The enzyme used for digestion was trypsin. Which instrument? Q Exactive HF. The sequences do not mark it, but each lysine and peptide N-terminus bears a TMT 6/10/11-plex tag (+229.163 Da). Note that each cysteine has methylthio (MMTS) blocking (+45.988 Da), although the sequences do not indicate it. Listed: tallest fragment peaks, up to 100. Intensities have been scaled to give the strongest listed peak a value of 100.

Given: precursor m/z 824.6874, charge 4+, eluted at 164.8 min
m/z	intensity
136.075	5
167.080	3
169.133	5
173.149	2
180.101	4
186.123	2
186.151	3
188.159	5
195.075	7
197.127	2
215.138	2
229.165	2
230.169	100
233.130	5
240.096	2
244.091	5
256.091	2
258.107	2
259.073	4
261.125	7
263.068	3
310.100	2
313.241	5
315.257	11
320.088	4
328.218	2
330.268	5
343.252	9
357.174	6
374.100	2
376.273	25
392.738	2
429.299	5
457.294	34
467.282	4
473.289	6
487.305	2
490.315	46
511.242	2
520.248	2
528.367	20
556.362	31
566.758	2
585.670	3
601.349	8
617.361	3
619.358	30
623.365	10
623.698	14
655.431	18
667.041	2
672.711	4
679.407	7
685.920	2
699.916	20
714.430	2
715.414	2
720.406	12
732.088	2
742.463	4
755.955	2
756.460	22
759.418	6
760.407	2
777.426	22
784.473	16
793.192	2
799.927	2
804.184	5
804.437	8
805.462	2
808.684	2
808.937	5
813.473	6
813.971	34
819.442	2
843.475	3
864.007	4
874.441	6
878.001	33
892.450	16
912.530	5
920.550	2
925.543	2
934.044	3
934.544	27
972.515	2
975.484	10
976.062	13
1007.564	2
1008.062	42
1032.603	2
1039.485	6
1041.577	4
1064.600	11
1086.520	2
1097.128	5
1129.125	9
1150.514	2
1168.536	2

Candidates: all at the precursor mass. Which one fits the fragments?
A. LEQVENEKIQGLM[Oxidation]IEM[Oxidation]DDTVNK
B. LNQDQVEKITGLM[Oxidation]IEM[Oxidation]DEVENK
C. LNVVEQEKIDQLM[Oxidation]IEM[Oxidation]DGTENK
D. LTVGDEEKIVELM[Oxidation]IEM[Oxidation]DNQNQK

Selected: C, LNVVEQEKIDQLM[Oxidation]IEM[Oxidation]DGTENK. The matched b and y ions number 6 for A, 5 for B, 24 for C and 3 for D.

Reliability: 99%
Peak labels:
230.169: tag ion
490.315: y2
1008.062: b13^2
813.971: b10^2
457.294: b2
878.001: b11^2
556.362: b3
619.358: y3
934.544: b12^2
376.273: y1
756.460: b9^2
777.426: y5
699.916: b8^2
528.367: a3
655.431: b4
784.473: b5
892.450: y6
720.406: y4
1064.600: b14^2
315.257: a1
975.484: y7-CH4SO
1129.125: b15^2
343.252: b1
601.349: y3-H2O
261.125: internal LM[Oxidation]
1039.485: y7
473.289: y2-NH3
357.174: internal VEQ
874.441: y6-H2O
759.418: y5-H2O
233.130: internal LM[Oxidation]-CO
912.530: b6
244.091: internal DQ
429.299: a2
808.937: prec-CH4SO^4 isotope
1041.577: b7
320.088: internal M[Oxidation]DG
263.068: internal M[Oxidation]D
1150.514: y8-H2O
487.305: internal EK
1168.536: y8
808.684: prec-CH4SO^4
715.414: internal EKID
714.430: internal KIDQ
805.462: b10-NH3^2
925.543: b12-H2O^2
520.248: y7^2
511.242: y7-H2O^2
240.096: internal EQ-H2O
258.107: internal EQ